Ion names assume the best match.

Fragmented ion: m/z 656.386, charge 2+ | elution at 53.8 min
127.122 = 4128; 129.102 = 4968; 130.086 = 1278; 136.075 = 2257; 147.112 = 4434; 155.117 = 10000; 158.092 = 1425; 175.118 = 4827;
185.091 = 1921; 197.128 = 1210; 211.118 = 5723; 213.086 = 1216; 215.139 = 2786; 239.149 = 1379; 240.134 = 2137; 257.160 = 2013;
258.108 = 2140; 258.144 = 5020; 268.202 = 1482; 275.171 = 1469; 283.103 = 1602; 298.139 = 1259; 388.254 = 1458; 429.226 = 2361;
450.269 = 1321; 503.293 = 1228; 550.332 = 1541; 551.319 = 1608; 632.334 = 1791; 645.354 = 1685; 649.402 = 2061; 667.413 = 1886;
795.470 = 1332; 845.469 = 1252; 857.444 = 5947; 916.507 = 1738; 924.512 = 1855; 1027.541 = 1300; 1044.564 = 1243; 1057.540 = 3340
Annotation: 147.112 [y1] | 275.171 [y2] | 388.254 [y3] | 645.354 [y5] | 845.469 [y7] | 916.507 [y8] | 1044.564 [y9] | 155.117 [b1] | 268.202 [b2] | 667.413 [b6] | 795.470 [b7] | 924.512 [b8] | 129.102 [y1-H2O] | 130.086 [y1-NH3] | 257.160 [y2-H2O] | 258.144 [y2-NH3] | 1027.541 [y9-NH3] | 450.269 [b4-NH3] | 550.332 [b5-H2O] | 551.319 [b5-NH3] | 649.402 [b6-H2O] | 127.122 [a1] | 258.108 [int(QE)]
Candidate sequences:
1. (+26)-KLQATVQELQK | 90%
Modifications: an acetaldehyde adduct on the N-terminus | Calculated monoisotopic mass: 1310.7558 Da | Taxon: Homo sapiens | Measured neutral mass: 1310.757 Da | Residues whose order the peaks leave open: T5-V6

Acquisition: Sample species: Homo sapiens. The sample: strain: OCI-AML5; material: cells. Digestion was done with trypsin. Fragmentation: HCD; instrument: Q Exactive HF.